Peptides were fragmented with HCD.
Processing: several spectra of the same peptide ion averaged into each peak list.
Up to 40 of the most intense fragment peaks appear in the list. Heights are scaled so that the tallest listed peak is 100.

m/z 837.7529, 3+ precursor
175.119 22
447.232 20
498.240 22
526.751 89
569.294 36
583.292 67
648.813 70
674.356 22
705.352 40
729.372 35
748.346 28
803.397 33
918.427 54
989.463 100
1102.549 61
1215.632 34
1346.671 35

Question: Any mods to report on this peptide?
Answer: Yes; carbamidomethylation on C5.

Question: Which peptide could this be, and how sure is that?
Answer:
1. LRALC[+57.0215]DEHGIMLIADEVQSGAGR - 0.99

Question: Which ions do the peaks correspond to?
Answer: {"y(1)+": 175.119, "y(5)+": 447.232, "y(7)+": 674.356, "y(8)+": 803.397, "y(9)+": 918.427, "y(10)+": 989.463, "y(11)+": 1102.549, "y(12)+": 1215.632, "y(13)+": 1346.671, "b(6)+": 729.372, "b(8)++": 498.240, "b(9)++": 526.751, "b(10)++": 583.292, "b(11)++": 648.813, "b(12)++": 705.352}

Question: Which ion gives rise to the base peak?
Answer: The ion at m/z 989.463 is y(10)+, corresponding to the last 10 residues (ADEVQSGAGR), charge 1+.

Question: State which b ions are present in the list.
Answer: b6, b8, b9, b10, b11 and b12.